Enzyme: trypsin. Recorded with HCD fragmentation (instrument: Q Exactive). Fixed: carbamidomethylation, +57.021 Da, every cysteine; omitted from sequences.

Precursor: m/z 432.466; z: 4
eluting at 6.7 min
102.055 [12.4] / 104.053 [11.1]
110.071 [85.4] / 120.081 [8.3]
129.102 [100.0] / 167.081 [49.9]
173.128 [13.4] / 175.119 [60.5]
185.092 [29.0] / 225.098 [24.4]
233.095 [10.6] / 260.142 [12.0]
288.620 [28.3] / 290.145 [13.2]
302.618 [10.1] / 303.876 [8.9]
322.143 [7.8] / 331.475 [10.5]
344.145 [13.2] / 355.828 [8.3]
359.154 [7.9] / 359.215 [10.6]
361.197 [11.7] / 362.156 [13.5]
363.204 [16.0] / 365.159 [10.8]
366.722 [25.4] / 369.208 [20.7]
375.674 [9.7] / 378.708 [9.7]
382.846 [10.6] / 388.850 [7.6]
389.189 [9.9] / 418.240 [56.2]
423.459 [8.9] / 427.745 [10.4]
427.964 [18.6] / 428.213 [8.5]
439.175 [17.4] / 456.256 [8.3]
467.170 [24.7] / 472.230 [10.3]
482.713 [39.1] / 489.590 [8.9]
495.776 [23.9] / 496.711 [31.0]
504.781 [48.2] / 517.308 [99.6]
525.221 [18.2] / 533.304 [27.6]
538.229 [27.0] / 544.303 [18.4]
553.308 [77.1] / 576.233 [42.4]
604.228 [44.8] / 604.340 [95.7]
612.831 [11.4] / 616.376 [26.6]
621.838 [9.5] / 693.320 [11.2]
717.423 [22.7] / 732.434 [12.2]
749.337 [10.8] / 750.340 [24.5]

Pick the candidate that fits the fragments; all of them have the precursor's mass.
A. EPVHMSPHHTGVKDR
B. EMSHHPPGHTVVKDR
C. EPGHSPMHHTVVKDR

It's B: EMSHHPPGHTVVKDR. Looking at matched b and y ions, we get 4 for A, 14 for B and 8 for C.

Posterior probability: 0.99
What each peak is:
y1 +R: 175.119
y2 +D: 290.145
y3 +K: 418.240
y4 +V: 517.308
y5 +V: 616.376
y6 +T: 717.423
y6^2: 359.215
y7^2 +H: 427.745
y8^2 +G: 456.256
y9^2 +P: 504.781
y10^2 +P: 553.308
y10^3: 369.208
y11^2 +H: 621.838
y13^3 +SH: 489.590
y9-H2O^2: 495.776
y10-H2O^2: 544.303
y11-H2O^2: 612.831
b4-H2O: 467.170
b5-H2O: 604.228
b5-H2O^2: 302.618
b9-H2O^2: 496.711
a1: 102.055
a2: 233.095
precursor-H2O^4: 427.964
precursor-NH3^4: 428.213
int(SH): 225.098
int(SHH-H2O): 344.145
int(SHH): 362.156
immonium M: 104.053
immonium H: 110.071